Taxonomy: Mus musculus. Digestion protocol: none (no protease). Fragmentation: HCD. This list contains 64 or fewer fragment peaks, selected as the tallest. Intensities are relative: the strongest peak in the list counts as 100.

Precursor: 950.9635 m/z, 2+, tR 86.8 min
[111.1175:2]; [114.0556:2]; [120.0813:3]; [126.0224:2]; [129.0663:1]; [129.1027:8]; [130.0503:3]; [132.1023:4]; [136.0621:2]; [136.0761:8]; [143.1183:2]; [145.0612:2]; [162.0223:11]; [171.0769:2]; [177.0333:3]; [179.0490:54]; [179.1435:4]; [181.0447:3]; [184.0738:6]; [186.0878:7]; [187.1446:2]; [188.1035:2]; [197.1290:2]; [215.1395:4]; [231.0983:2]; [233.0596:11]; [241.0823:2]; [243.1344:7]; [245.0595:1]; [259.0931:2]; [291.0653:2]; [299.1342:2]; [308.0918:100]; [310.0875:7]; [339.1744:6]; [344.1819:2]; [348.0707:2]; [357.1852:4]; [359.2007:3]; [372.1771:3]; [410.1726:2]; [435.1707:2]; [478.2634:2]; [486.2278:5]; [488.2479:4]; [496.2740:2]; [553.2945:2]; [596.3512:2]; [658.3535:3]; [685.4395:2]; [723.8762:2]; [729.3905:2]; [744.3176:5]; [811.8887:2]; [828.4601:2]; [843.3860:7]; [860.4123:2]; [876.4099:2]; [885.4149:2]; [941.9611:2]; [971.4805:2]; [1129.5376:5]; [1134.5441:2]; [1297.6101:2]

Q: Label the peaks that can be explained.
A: 132.1023 [y1 +I]; 114.0556 [b1 +[Acetyl]-A]; 171.0769 [b2 +G]; 299.1342 [b3 +Q]; 744.3176 [b7]; 843.3860 [b8 +V]; 971.4805 [b9 +K]; 1134.5441 [b10 +Y]; 1297.6101 [b11 +Y]; 885.4149 [b15²⁺]; 243.1344 [y2-H2O]; 372.1771 [y3-H2O]; 811.8887 [b14-H2O²⁺]; 876.4099 [b15-H2O²⁺]; 941.9611 [precursor-H2O²⁺]; 136.0761 [imm. Y]

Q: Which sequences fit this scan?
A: [Acetyl]-AGQSDKDVKYYTLEEI
Posterior probability: 99%
Runners-up: n/a